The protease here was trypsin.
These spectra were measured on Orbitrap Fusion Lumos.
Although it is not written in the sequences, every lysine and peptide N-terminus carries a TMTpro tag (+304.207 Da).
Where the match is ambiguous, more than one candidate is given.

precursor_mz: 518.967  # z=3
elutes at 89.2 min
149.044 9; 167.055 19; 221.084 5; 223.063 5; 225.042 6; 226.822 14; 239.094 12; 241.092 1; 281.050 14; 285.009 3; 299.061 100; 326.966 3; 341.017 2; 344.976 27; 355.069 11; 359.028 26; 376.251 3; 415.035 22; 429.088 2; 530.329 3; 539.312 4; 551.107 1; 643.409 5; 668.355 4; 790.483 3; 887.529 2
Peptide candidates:
  AYEPFIELLR | good
Modified residues: only the fixed ones | Formula: C68[13C]7H116N14[15N]2O19 | Explained intensity: 8% | Measured neutral mass: 1553.879 Da | Residues the ladder does not order: E7-R10
Peak labels:
149.044 9 = n/a; 167.055 19 = n/a; 221.084 5 = n/a; 223.063 5 = n/a; 225.042 6 = n/a; 226.822 14 = n/a; 239.094 12 = n/a; 241.092 1 = n/a; 281.050 14 = n/a; 285.009 3 = n/a; 299.061 100 = n/a; 326.966 3 = n/a; 341.017 2 = n/a; 344.976 27 = n/a; 355.069 11 = n/a; 359.028 26 = n/a; 376.251 3 = b1; 415.035 22 = n/a; 429.088 2 = n/a; 530.329 3 = y4; 539.312 4 = b2; 551.107 1 = n/a; 643.409 5 = y5; 668.355 4 = b3; 790.483 3 = y6; 887.529 2 = y7